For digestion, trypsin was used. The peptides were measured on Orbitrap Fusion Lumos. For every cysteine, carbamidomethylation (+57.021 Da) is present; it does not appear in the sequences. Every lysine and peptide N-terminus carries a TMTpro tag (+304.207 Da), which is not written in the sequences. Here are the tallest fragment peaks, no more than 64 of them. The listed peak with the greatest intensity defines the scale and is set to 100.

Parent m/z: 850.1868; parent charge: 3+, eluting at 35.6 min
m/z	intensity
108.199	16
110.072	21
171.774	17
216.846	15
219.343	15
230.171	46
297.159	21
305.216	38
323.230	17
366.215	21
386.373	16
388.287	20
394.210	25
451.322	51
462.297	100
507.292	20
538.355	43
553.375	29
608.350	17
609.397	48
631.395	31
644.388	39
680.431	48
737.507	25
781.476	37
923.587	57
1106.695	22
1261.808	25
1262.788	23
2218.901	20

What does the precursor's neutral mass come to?
With 1.00728 as the proton mass, (m/z − 1.00728) × 3 = 2547.539 Da.

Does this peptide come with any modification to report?
No, nothing to report.

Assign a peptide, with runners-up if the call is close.
KADPLQPPQALTAASK, probability 0.99

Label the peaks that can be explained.
  451.322 y1
  538.355 y2
  609.397 y3
  680.431 y4
  781.476 y5
  644.388 y10++
  923.587 b3
  462.297 b3++
  631.395 b6++
  297.159 PQA internal
  394.210 PPQA internal
  507.292 PPQAL internal
  305.216 whole tag

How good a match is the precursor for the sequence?
Theoretical m/z = 850.1808, thus error = +7.0 ppm.